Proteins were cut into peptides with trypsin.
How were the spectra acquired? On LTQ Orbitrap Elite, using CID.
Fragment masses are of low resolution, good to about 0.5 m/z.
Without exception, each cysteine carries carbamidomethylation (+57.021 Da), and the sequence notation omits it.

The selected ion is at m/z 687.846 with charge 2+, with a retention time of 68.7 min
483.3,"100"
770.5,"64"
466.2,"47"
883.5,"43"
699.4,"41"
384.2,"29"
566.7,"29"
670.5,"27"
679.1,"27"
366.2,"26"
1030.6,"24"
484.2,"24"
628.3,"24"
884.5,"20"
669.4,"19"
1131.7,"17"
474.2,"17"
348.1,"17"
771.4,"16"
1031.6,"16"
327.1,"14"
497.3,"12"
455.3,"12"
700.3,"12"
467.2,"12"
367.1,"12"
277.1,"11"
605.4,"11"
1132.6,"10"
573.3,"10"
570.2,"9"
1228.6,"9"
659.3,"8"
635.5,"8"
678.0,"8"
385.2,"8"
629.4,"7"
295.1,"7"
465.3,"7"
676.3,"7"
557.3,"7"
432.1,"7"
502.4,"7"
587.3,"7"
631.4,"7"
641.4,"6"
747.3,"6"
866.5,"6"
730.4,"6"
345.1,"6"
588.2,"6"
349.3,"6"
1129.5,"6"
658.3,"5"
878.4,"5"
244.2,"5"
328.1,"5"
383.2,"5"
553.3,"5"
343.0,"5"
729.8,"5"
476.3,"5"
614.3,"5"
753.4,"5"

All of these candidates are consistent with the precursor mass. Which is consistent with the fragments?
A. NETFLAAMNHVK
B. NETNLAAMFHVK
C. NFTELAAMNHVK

The peptide is NETFLAAMNHVK (A).

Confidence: 0.99
Annotated peaks: y3 = 383.2, y4 = 497.3, y5 = 628.3, y6 = 699.4, y7 = 770.5, y8 = 883.5, y9 = 1030.6, y10 = 1131.7, y10++ = 566.7, b2 = 244.2, b3 = 345.1, b5 = 605.4, b6 = 676.3, b7 = 747.3, b8 = 878.4, b10 = 1129.5, b11 = 1228.6, y3-NH3 = 366.2, y7-NH3 = 753.4, y8-NH3 = 866.5, b3-H2O = 327.1, b4-H2O = 474.2, b5-H2O = 587.3, b6-H2O = 658.3, b6-NH3 = 659.3, b7-NH3 = 730.4, p-H2O++ = 679.1, y5 13C = 629.4, y6 13C = 700.3, y7 13C = 771.4, y8 13C = 884.5, y9 13C = 1031.6, y10 13C = 1132.6